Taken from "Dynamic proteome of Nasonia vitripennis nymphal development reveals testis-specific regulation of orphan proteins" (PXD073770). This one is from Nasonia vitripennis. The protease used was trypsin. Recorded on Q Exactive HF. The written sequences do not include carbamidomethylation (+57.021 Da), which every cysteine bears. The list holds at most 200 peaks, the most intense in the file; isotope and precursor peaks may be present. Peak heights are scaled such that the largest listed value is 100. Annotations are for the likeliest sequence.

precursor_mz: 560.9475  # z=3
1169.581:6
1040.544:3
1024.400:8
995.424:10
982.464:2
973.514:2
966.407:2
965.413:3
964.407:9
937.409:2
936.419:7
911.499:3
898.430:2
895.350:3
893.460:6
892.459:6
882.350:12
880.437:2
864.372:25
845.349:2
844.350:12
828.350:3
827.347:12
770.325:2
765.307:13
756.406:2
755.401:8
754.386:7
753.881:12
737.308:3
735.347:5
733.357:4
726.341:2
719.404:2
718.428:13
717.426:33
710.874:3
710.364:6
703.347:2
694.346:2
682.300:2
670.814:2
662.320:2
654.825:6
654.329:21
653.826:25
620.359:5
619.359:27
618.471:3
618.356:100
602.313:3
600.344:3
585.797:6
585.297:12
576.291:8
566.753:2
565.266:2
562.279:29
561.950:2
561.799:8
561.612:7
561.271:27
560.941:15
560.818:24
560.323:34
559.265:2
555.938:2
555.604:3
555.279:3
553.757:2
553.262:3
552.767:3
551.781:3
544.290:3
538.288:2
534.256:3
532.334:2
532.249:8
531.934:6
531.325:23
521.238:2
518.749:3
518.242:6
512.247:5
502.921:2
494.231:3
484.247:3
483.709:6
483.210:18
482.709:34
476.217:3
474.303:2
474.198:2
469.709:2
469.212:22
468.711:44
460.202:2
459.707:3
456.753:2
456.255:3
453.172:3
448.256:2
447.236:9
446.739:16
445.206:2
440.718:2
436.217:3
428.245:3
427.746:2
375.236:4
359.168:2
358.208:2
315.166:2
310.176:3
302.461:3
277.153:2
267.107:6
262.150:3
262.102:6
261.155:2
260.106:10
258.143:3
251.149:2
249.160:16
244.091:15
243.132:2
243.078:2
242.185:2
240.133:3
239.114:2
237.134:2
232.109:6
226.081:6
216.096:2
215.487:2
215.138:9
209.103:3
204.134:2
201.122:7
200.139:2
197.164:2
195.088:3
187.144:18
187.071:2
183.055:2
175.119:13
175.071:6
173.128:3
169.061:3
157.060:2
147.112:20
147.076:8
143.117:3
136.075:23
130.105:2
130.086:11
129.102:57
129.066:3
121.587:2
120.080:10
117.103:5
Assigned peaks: [(175.119, "y1+"), (262.150, "y2+"), (375.236, "y3+"), (474.303, "y4+"), (531.325, "y5+"), (618.356, "y6+"), (717.426, "y7+"), (427.746, "y8++"), (911.499, "y9+"), (456.255, "y9++"), (1040.544, "y10+"), (1169.581, "y11+"), (585.297, "y11++"), (653.826, "y12++"), (710.364, "y13++"), (753.881, "y14++"), (531.934, "y15+++"), (175.071, "b2+"), (262.102, "b3+"), (512.247, "b5+"), (770.325, "b7+"), (827.347, "b8+"), (964.407, "b9+"), (482.709, "b9++"), (532.249, "b10++"), (358.208, "y3-NH3+"), (600.344, "y6-H2O+"), (576.291, "y11-H2O++"), (157.060, "b2-H2O+"), (244.091, "b3-H2O+"), (494.231, "b5-H2O+"), (566.753, "b11-H2O++"), (147.076, "a2+"), (484.247, "a5+"), (936.419, "a9+"), (555.279, "precursor-NH3+++"), (169.061, "internal EG-H2O"), (173.128, "internal SL-CO"), (187.071, "internal EG"), (195.088, "internal GH"), (201.122, "internal SL"), (237.134, "internal HV"), (239.114, "internal HE-CO"), (251.149, "internal LH"), (267.107, "internal HE"), (453.172, "internal HEEG"), (456.753, "y9++ isotope"), (483.210, "b9++ isotope"), (483.709, "b9++ 2nd isotope"), (532.334, "y5+ isotope"), (585.797, "y11++ isotope"), (619.359, "y6+ isotope"), (620.359, "y6+ 2nd isotope"), (654.329, "y12++ isotope"), (654.825, "y12++ 2nd isotope"), (718.428, "y7+ isotope"), (754.386, "y14++ isotope"), (828.350, "b8+ isotope"), (965.413, "b9+ isotope")]
Interpretation: SSSLHEEGHVSGVLSR, probability 99%
Modifications: none
Formula: C69H113N23O26
Calculated mass: 1679.8227 Da
Mass error: -1.2 ppm
Backbone bonds with an ion: 15 of 15
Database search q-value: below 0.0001
Order not fixed by the main ion series: none